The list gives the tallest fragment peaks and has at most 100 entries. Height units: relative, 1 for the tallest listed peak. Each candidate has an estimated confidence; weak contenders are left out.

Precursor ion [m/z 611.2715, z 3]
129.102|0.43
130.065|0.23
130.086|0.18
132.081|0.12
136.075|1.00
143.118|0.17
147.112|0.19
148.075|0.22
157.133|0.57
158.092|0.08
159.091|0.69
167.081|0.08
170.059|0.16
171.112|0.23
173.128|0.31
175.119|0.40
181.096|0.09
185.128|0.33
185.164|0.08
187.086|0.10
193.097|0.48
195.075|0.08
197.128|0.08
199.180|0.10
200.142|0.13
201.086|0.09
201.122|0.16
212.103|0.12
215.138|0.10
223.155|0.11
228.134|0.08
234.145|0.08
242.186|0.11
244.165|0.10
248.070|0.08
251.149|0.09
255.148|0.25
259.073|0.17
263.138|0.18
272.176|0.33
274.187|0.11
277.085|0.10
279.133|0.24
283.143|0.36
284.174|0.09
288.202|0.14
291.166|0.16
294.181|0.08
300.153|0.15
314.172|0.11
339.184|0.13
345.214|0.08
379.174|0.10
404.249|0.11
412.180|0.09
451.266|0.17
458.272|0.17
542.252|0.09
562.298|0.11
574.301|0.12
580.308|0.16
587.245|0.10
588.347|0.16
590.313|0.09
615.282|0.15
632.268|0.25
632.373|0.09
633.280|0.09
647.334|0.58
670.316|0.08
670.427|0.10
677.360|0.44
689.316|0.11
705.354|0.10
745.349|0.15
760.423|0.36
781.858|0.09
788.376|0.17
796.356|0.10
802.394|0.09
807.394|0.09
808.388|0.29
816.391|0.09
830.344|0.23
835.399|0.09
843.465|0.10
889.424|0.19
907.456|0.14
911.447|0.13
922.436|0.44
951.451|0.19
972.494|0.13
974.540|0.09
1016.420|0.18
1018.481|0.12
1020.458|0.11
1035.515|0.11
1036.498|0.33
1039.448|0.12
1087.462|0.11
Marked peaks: 147.112 is y1 +K | 284.174 is y2 +H | 542.252 is y4 +EE | 670.316 is y5 +Q | 830.344 is y6 +C(cam) | 1016.420 is y7 +W | 1087.462 is y8 +A | 632.268 is b5 | 745.349 is b6 +L | 816.391 is b7 +A | 129.102 is y1-H2O | 130.086 is y1-NH3 | 193.097 is a1 | 314.172 is internal AEL | 412.180 is internal PNAE | 136.075 is imm. Y | 159.091 is imm. W
Suggested sequence: (cam)-YPNAELAWC(cam)QEEHK
Estimated confidence: 0.70
Neutral mass: 1830.793 Da

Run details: The sample comes from Mus musculus. Sample details: genotype: wild type. Protease for the digest: trypsin. Fragmentation was carried out by HCD, with Q Exactive Plus as the instrument.